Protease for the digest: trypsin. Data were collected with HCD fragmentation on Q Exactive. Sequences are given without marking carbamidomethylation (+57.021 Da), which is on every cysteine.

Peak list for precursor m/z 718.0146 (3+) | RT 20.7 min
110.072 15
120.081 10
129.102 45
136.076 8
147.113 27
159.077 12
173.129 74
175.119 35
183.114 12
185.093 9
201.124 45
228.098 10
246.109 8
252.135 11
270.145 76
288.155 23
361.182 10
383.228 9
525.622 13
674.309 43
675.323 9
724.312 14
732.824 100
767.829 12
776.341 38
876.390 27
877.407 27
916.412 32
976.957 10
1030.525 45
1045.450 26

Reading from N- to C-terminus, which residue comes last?
Arginine, written R.

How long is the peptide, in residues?
The peptide is 20 residues long.

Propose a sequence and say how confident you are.
LSSLSLSPANHENQPSEGER
Estimated probability: 99%
Alternatives: none found

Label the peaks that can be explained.
immonium H 110.072, a2 173.129, y1 175.119, b2-H2O 183.114, internal-SP 185.093, b2 201.124, b3-H2O 270.145, b3 288.155, y3 361.182, b4-H2O 383.228, y6 674.309, y13-NH3²⁺ 724.312, y13²⁺ 732.824, y14-NH3²⁺ 767.829, y14²⁺ 776.341, y16²⁺ 876.390, y8 916.412, y9 1045.450